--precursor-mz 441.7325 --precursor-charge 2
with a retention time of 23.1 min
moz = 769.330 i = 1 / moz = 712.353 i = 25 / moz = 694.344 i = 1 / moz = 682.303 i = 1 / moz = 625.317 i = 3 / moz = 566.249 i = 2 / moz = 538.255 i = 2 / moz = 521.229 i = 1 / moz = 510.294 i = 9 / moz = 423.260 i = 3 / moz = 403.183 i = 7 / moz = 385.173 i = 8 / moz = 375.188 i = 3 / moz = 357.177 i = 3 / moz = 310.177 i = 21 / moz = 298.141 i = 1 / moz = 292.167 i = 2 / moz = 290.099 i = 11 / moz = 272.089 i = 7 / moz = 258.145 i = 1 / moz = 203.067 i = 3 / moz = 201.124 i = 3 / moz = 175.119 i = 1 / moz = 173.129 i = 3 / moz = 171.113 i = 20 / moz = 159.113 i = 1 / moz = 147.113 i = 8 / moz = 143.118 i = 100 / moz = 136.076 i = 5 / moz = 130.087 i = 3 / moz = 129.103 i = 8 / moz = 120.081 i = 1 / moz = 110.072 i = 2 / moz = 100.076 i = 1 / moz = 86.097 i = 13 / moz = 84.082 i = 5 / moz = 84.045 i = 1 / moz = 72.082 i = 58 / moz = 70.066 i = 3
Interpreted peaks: y1+ +K = 147.113; y2+ +Y = 310.177; y3+ +L = 423.260; y4+ +S = 510.294; y5+ +D = 625.317; y6+ +S = 712.353; b2+ +AV = 171.113; b3+ +S = 258.145; y1-H2O+ = 129.103; y1-NH3+ = 130.087; y2-H2O+ = 292.167; y6-H2O+ = 694.344; a2+ = 143.118; internal SL-CO = 173.129; internal SL = 201.124; internal SD = 203.067; internal SDS-H2O = 272.089; internal SDS = 290.099; internal SDSL = 403.183; Imm-V = 72.082; Imm-K-NH3 = 84.082; Imm-L/I = 86.097; Imm-Y = 136.076
Leading candidate: AVSDSLYK (secure)
Modifications: none | Chemical formula: C39H63N9O14 | Theoretical neutral mass: 881.4494 Da | Precursor error: +1.1 ppm | Bonds covered: 6 of 7 | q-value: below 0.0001 | Protein match: Superoxide dismutase 1 copper chaperone (FUG_LOCUS133114, A0A4U9F844) | Species: Gibberella zeae | Precursor neutral mass: 881.450 Da

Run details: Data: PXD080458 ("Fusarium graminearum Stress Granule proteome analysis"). The sample is from Fusarium graminearum. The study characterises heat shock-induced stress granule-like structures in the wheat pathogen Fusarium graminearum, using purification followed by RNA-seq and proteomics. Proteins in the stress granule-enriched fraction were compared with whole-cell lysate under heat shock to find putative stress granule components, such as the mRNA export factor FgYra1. Sample details: extract: stress granule-enriched fraction. Proteins were proteolysed with trypsin. Mass spectrometer used: Q Exactive.